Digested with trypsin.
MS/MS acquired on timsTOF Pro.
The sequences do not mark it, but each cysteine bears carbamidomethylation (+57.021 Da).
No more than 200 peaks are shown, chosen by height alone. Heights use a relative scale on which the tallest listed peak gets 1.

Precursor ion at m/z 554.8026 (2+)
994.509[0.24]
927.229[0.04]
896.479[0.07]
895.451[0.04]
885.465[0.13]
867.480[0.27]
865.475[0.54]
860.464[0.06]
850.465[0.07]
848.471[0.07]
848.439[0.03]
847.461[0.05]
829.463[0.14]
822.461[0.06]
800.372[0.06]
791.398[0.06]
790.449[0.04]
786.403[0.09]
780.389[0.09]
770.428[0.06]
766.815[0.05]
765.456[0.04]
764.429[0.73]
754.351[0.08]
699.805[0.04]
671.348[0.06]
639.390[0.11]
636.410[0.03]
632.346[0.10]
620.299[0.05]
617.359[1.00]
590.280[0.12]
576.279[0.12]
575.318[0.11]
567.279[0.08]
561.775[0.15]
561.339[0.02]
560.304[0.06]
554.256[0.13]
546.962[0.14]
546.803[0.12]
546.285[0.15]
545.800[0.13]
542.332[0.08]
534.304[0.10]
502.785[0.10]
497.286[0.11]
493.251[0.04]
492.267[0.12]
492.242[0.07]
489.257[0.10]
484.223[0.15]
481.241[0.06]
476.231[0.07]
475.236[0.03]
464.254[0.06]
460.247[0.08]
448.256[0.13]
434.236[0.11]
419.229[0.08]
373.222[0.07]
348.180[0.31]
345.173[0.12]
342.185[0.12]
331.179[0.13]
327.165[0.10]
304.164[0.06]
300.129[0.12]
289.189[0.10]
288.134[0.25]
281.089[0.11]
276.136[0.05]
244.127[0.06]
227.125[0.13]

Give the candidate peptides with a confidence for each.
1. DKTFGLVSGGK (confidence 99%)

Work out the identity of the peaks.
y7 617.36
y8 764.43
y9 865.48
y4 348.18
precursor-17^2 546.29
precursor-18^2 545.80
b3 345.17
internal KTFG 434.24
y10^2 497.29
b3-18 327.17
y6-18 542.33
internal TFGL 419.23
b4 492.24
b2 244.13
y9-18 847.46
b8 848.44

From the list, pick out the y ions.
y4, y7, y8, y9 and y10.

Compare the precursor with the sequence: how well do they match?
A theoretical m/z of 554.8035 puts the error at -1.6 ppm.

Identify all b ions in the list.
b2, b3, b4 and b8.